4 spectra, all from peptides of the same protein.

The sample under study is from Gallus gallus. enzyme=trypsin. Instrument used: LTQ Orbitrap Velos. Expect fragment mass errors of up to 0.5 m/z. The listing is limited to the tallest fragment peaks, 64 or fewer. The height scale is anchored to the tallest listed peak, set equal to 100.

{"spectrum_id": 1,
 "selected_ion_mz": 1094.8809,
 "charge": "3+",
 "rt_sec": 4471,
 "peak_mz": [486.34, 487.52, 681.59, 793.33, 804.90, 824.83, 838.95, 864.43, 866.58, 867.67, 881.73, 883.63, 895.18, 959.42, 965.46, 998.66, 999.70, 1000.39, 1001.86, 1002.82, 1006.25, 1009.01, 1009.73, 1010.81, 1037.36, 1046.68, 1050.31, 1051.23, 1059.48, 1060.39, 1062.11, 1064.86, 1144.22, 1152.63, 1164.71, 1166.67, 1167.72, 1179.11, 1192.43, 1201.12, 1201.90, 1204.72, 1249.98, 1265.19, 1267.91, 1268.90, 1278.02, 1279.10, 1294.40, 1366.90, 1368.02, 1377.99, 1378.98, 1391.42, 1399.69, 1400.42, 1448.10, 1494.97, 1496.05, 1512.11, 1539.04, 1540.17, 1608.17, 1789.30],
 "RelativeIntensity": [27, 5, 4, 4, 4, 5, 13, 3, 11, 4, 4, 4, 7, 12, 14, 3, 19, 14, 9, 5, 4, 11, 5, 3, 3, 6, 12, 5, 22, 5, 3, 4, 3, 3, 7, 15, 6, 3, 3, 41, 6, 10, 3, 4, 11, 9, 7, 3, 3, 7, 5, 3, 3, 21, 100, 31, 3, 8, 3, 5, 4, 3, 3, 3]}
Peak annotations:
- 486.34: y4
- 487.52: y4 isotope
- 804.90: y15 2+
- 866.58: y8-NH3
- 867.67: y8-NH3 isotope
- 883.63: y8
- 959.42: b16 2+
- 998.66: y9
- 999.70: b17-H2O 2+
- 1001.86: b9
- 1002.82: b9 isotope
- 1009.01: b17 2+
- 1050.31: b18-H2O 2+
- 1059.48: b18 2+
- 1164.71: b10
- 1166.67: y11
- 1167.72: y11 isotope
- 1267.91: y12
- 1268.90: y12 isotope
- 1278.02: b11
- 1279.10: b11 isotope
- 1366.90: y13
- 1368.02: y13 isotope
- 1399.69: b25 2+
- 1448.10: b26 2+
- 1494.97: y14
- 1496.05: y14 isotope
- 1512.11: b27 2+
- 1539.04: b13
- 1540.17: b13 isotope
- 1608.17: y15
Candidates, best first:
- FAGDNRNLIYITC(+57.02)HLKVTPADQGPDPQNK, 99%

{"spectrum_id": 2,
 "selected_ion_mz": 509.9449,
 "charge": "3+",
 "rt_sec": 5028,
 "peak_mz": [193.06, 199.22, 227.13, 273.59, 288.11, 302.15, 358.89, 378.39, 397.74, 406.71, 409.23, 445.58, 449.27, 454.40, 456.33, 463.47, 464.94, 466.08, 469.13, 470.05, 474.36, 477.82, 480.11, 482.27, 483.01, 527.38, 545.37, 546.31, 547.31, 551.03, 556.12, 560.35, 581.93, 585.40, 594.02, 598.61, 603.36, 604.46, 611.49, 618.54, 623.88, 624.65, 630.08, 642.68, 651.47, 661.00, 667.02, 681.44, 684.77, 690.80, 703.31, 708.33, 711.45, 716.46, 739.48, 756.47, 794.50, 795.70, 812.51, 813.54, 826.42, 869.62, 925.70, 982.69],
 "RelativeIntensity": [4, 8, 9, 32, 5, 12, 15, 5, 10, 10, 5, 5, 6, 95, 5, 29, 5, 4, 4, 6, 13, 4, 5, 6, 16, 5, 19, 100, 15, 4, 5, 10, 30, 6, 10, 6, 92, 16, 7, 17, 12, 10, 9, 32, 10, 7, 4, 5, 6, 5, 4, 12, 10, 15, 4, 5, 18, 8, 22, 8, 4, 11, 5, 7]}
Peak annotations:
- 199.22: a2
- 227.13: b2
- 273.59: y5 2+
- 302.15: y6 2+
- 358.89: y7 2+
- 397.74: b8-H2O 2+
- 406.71: b8 2+
- 409.23: y8 2+
- 449.27: y4
- 454.40: b9-H2O 2+
- 463.47: b9 2+
- 483.01: b10-H2O 2+
- 546.31: y5
- 547.31: y5 isotope
- 603.36: y6
- 604.46: y6 isotope
- 611.49: b13 2+
- 651.47: y13 2+
- 708.33: y14 2+
- 711.45: b7
- 716.46: y7
- 794.50: b8-H2O
- 812.51: b8
- 813.54: b8 isotope
- 925.70: b9
- 982.69: b10
Candidates, best first:
- LINAADLTLGPAAC(+57.02)K, 99%

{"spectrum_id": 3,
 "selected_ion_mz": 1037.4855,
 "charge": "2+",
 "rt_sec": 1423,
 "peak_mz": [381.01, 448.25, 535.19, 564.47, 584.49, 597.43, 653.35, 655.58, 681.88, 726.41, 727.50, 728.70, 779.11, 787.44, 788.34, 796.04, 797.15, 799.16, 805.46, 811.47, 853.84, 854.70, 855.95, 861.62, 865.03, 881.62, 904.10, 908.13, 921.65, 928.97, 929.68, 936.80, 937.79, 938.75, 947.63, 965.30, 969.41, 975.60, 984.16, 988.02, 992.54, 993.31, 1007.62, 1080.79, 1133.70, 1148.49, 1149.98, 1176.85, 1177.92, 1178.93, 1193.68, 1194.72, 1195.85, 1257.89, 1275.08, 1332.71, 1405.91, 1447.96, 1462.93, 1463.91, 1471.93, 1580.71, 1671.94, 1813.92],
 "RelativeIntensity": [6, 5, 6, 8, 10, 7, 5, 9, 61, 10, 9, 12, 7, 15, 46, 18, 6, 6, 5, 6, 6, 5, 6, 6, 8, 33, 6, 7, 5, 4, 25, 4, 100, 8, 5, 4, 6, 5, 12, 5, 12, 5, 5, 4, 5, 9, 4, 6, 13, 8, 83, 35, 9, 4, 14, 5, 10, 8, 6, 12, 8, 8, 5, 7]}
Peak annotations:
- 584.49: a6
- 597.43: y10 2+
- 655.58: y5
- 726.41: y6
- 796.04: y14 2+
- 881.62: b9
- 937.79: y17 2+
- 1176.85: y10-NH3
- 1193.68: y10
- 1194.72: y10 isotope
- 1405.91: y12
- 1462.93: y13
- 1813.92: b17
Candidates, best first:
- VTPADQGPDPQNKAC(+57.02)SFNK, 99%

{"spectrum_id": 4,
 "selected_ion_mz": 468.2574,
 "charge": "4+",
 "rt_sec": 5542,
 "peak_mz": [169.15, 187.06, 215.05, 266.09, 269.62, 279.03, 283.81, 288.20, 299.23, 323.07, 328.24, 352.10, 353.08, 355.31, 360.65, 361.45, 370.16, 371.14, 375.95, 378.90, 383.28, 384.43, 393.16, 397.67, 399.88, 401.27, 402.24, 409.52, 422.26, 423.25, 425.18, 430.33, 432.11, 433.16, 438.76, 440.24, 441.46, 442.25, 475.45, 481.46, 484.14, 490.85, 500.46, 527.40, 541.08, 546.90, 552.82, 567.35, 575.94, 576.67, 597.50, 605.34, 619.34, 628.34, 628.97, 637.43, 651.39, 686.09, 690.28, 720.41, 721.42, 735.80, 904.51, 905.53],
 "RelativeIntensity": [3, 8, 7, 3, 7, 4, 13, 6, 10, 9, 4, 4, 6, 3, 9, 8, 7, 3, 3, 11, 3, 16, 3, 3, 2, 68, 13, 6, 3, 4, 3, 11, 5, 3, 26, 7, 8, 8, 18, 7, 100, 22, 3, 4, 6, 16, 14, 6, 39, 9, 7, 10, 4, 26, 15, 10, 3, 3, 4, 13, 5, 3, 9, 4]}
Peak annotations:
- 187.06: a2
- 288.20: y2
- 299.23: y5 2+
- 328.24: b3
- 360.65: b6 2+
- 383.28: y3-H2O
- 401.27: y3
- 402.24: y3 isotope
- 484.14: y9 2+
- 500.46: y4
- 527.40: y10 2+
- 575.94: y11 2+
- 597.50: y5
- 605.34: b5
- 628.34: b12-H2O 2+
- 637.43: b12 2+
- 720.41: b6
- 721.42: b6 isotope
- 904.51: b8
- 905.53: b8 isotope
Candidates, best first:
- TLINYDPSPASNPVIIR, 99%

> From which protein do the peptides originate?
Zona pellucida sperm-binding protein 3 (ZP3, P79762).

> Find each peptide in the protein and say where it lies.
LINAADLTLGPAACK (77-91), TLINYDPSPASNPVIIR (126-142), FAGDNRNLIYITCHLKVTPADQGPDPQNK (283-311), VTPADQGPDPQNKACSFNK (299-317).

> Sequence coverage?
Sequence coverage: 67/437 residues, 15%.